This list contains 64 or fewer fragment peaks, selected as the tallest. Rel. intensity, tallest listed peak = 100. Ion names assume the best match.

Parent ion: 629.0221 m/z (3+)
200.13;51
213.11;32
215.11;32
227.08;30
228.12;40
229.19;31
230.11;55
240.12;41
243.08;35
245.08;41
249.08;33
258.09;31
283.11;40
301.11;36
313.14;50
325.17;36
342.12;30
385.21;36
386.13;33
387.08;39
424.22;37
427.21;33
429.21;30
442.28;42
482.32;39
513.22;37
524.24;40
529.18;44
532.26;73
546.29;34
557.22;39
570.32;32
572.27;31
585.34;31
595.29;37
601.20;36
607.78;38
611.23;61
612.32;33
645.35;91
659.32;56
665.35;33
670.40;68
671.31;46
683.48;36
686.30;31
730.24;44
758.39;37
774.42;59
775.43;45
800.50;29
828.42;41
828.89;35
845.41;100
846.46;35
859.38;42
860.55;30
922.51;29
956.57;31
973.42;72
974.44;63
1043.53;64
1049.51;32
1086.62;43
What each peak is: {"y5": 532.26, "y6": 645.35, "y7": 774.42, "y8": 845.41, "y9": 973.42, "y10": 1086.62, "y11^2+": 607.78, "y15^2+": 828.42, "b2": 230.11, "b3": 301.11, "b4": 429.21, "b4^2+": 215.11, "y2-H2O": 228.12, "y4-H2O": 427.21, "y8 isotope": 846.46}
Rank 1: TKAQLEKLQAEISQAAR
Confidence in the match: high
Runners-up: none
Mods: none
Calculated monoisotopic mass: 1884.0429 Da
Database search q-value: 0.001
Protein match: U4/U6 small nuclear ribonucleoprotein Prp3 (PRPF3, O43395)
Location: 344-360
Taxon: Homo sapiens
Observed mass: 1884.044 Da

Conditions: Organism of origin: Homo sapiens. The sample: strain: HEK293A; material: cells; genotype: co-transfected NTD-RRP1B and CTD-PP1g split TurboID; treatment: biotin labeling; time: 4 h biotin labeling; extract: streptavidin affinity purification, on-bead digestion. The digestion used trypsin. Instrument = LTQ Orbitrap; fragmentation = HCD. Expect fragment mass errors of up to 0.5 m/z.